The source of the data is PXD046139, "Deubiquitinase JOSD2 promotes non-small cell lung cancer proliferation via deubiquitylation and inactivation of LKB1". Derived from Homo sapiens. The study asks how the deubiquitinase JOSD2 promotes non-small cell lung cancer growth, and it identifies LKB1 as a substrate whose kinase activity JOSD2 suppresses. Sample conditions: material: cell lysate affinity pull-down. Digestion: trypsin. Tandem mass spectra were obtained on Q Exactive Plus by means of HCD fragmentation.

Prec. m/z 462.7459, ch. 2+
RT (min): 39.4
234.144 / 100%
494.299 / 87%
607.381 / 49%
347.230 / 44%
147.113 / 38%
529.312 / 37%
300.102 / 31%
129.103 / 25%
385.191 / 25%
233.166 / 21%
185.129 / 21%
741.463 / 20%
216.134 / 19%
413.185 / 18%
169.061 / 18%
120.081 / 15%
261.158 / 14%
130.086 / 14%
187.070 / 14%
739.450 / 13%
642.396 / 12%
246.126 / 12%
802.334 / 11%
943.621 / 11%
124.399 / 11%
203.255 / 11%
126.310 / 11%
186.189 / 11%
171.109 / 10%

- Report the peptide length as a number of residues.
  It contains 8 residues.

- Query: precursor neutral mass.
  923.477 Da, from (m/z − 1.00728) × 2.

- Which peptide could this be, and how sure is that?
  - EGMLFISK: 99%

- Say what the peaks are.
  - 120.081: imm F
- 129.103: y1-H2O
- 130.086: y1-NH3
- 147.113: y1
- 169.061: b2-H2O
- 187.070: b2
- 216.134: y2-H2O
- 233.166: internal LF-CO
- 234.144: y2
- 261.158: internal LF
- 300.102: b3-H2O
- 347.230: y3
- 413.185: b4-H2O
- 494.299: y4
- 607.381: y5

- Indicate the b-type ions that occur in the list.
  b2.